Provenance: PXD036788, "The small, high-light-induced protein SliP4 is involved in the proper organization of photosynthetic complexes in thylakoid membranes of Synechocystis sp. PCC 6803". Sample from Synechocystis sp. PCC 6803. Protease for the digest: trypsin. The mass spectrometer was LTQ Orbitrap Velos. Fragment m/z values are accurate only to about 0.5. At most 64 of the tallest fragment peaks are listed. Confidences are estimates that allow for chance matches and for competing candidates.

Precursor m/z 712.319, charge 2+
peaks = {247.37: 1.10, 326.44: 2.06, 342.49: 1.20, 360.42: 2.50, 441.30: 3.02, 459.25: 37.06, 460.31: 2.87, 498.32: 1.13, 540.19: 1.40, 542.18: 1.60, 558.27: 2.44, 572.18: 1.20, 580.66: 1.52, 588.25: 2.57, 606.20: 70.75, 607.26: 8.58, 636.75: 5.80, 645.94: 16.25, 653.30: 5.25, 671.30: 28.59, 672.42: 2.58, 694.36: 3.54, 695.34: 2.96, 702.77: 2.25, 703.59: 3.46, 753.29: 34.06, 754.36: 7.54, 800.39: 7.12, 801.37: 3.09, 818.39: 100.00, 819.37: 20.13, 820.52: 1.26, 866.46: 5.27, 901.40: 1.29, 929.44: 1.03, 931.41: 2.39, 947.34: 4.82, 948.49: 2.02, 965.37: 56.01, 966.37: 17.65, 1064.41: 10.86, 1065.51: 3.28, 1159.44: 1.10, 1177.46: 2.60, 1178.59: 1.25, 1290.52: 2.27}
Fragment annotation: {"y4": 459.25, "y5 +M(+15.99)": 606.20, "y6 +F": 753.29, "y7 +L": 866.46, "y9 +PT": 1064.41, "b5": 558.27, "b6 +L": 671.30, "b7 +F": 818.39, "b8 +M(+15.99)": 965.37, "b10 +PD": 1177.46, "b11 +L": 1290.52, "y4-H2O": 441.30, "y5-H2O": 588.25, "b5-H2O": 540.19, "b6-H2O": 653.30, "b7-H2O": 800.39, "b8-H2O": 947.34, "b10-H2O": 1159.44, "y4 isotope": 460.31, "y5 isotope": 607.26, "b6 isotope": 672.42, "y6 isotope": 754.36, "b7 isotope": 819.37, "b8-H2O isotope": 948.49, "b8 isotope": 966.37, "y9 isotope": 1065.51, "b10 isotope": 1178.59}
Assignment: ETEPTLFM(+15.99)PDLD, probability 99%
Bonds covered: 7 of 11 | From protein: Photosystem II CP43 reaction center protein (psbC, P09193) | Location: 449-460 | Neutral mass: 1422.623 Da